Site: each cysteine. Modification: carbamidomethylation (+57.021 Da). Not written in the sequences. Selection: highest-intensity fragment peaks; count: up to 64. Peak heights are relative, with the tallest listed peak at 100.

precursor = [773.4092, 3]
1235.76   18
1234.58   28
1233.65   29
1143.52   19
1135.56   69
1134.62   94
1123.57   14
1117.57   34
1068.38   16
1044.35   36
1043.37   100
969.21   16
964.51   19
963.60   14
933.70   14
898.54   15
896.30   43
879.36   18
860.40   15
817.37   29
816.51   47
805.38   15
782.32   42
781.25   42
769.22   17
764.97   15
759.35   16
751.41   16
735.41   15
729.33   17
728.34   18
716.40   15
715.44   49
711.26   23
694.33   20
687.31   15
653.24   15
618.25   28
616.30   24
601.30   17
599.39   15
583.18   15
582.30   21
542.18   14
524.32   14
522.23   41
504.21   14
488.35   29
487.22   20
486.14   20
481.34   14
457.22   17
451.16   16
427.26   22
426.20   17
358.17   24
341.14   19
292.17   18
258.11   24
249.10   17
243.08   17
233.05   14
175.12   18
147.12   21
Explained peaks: {"1134.62": "y10", "1135.56": "y10 iso1", "715.44": "y6", "816.51": "y7", "1117.57": "y10-NH3", "1233.65": "y11", "817.37": "y7 iso1", "488.35": "y4", "1234.58": "y11 iso1", "711.26": "b6-H2O", "582.30": "b5", "175.12": "y1", "601.30": "y5", "451.16": "b4-H2O", "716.40": "y6 iso1", "963.60": "y8"}
Possible identities:
- ENQPLFEQVVGNFTNITVLR 0.98
Modifications: none | Elemental formula: C104H164N28O32 | Precursor error: -0.4 ppm | Share of listed intensity explained: 34% | Bond coverage: 9 of 19 | Neutral mass: 2317.206 Da

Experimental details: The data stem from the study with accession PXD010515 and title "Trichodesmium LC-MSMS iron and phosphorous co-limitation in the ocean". This one is from Trichodesmium erythraeum IMS101. Conditions of this sample: strain: IMS101. enzyme=trypsin. Data acquired on Orbitrap Fusion. Fragment m/z values are accurate only to about 0.5.